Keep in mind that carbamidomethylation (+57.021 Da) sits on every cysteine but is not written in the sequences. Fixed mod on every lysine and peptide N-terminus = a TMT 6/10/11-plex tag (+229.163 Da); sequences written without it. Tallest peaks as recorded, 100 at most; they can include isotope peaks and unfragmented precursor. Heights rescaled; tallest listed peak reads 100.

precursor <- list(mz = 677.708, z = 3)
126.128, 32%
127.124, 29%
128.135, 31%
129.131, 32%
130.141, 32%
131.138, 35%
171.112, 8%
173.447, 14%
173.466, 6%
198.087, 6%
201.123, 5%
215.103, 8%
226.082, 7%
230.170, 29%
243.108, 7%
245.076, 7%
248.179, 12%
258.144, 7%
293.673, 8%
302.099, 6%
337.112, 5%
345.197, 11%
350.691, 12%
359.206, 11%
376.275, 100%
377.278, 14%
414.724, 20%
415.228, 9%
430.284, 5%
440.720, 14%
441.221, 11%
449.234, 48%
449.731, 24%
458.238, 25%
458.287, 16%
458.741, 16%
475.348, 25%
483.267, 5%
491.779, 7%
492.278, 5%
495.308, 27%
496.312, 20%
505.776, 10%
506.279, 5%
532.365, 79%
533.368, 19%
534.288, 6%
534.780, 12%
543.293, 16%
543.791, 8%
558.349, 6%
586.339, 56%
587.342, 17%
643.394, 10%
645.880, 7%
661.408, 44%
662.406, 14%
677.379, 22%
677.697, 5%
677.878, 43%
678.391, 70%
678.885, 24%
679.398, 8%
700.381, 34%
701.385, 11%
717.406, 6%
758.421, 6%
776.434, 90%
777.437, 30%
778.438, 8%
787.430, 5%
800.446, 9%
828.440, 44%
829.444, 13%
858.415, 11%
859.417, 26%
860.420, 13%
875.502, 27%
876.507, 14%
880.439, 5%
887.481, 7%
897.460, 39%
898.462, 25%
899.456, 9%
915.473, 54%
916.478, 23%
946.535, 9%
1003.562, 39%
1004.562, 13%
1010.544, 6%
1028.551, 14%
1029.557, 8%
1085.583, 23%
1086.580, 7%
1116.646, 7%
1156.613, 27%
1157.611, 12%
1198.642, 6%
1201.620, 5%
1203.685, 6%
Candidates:
- DLQNQSLGAVDEGVK, probability 99%
Mods: only the fixed ones
Share of listed intensity explained: 66%
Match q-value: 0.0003
Residues whose order the peaks leave open: L2-Q3
Peak annotations: reporter ion at 126.128 | reporter ion at 127.124 | reporter ion at 128.135 | reporter ion at 129.131 | reporter ion at 130.141 | reporter ion at 131.138 | internal-LG at 171.112 | internal-SL at 201.123 | internal-VD at 215.103 | cleaved tag at 230.170 | internal-QN at 243.108 | internal-DE at 245.076 | internal-SLG at 258.144 | internal-DEG at 302.099 | b1 at 345.197 | y1 at 376.275 | y1+i at 377.278 | a2 at 430.284 | y2 at 475.348 | y3 at 532.365 | y3+i at 533.368 | a3 at 558.349 | b3 at 586.339 | b3+i at 587.342 | y4-H2O at 643.394 | y4 at 661.408 | y4+i at 662.406 | b4 at 700.381 | b4+i at 701.385 | y5-H2O at 758.421 | y5 at 776.434 | y5+i at 777.437 | y5+2i at 778.438 | a5 at 800.446 | b5 at 828.440 | b5+i at 829.444 | y6 at 875.502 | y6+i at 876.507 | a6 at 887.481 | b6-H2O at 897.460 | b6-H2O+i at 898.462 | b6 at 915.473 | b6+i at 916.478 | y7 at 946.535 | y8 at 1003.562 | y8+i at 1004.562 | b7-H2O at 1010.544 | b7 at 1028.551 | b7+i at 1029.557 | b8 at 1085.583 | b8+i at 1086.580 | y9 at 1116.646 | b9 at 1156.613 | b9+i at 1157.611 | y10 at 1203.685

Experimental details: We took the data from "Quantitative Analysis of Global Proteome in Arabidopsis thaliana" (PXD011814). The sample was prepared from Arabidopsis thaliana. Conditions of this sample: material: seedling. For digestion, trypsin was used. The instrument was Q Exactive, and the fragmentation method was HCD.